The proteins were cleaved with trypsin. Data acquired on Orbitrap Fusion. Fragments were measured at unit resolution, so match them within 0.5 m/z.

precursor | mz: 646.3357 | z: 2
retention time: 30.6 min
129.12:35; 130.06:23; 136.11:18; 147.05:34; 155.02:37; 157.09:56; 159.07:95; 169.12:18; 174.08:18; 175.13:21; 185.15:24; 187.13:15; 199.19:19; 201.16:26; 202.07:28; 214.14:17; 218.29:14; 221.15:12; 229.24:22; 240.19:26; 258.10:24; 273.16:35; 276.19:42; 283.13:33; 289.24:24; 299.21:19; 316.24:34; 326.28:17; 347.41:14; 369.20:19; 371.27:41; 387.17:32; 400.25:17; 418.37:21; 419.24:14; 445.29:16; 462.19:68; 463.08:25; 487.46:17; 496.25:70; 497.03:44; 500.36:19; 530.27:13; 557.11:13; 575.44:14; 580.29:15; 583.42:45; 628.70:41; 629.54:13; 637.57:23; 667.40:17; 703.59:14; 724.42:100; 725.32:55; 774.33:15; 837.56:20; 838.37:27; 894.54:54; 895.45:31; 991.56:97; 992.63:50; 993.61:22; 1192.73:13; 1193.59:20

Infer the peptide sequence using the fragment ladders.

Neutral precursor mass: 1290.657 Da, from m/z 646.3357 at charge 2+.

y series (read from the C-terminus; start 19.018, water plus a proton):
y1 147.05: +128.03 = K/Q
y2 218.29: +71.24 = A
y3 289.24: +70.95 = A
y5 580.29: +291.05 = a gap consistent with C(+57.02) + M, or K/Q + Y
y6 667.40: +87.11 = S
y7 724.42: +57.02 = G
y8 837.56: +113.14 = L/I
y9 894.54: +56.98 = G
y10 991.56: +97.02 = P
y? 1192.73: +201.17 = a gap consistent with N + S
From the end of the y ladder to the whole peptide (MH+): 98.93 = V

For the b series, read from the N-terminus and start from a proton (1.007):
b? 157.09: +156.08 = a gap consistent with R, or G + V
b? 214.14: +57.05 = G

Across the two ladders, b 157.09 to the complement of y 1192.73: 57.15 = G
Across the two ladders, b 214.14 to the complement of y 991.56: 86.97 = S

Combined: VGGSPGLGS(291.05 Da)AA(K/Q). These steps give only the mass of each gap. Each L may be isoleucine.

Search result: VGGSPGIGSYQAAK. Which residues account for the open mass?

291.05 = YQ (calculated 291.122)
The whole peptide comes to 1290.657 Da, against 1290.657 measured.

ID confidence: near certain, 99%
Fragment matches: 129.12 a2+, 136.11 immonium Y, 147.05 y1+, 157.09 b2+, 201.16 y2-NH3+, 214.14 b3+, 218.29 y2+, 273.16 a4+, 283.13 b4-H2O+, 289.24 y3+, 400.25 y4-NH3+, 487.46 y10-H2O++, 496.25 y10++, 580.29 y5+, 637.57 parent-H2O++, 667.40 y6+, 724.42 y7+, 725.32 y7+ isotope, 837.56 y8+, 894.54 y9+, 895.45 y9+ isotope, 991.56 y10+, 992.63 y10+ isotope, 1192.73 y13+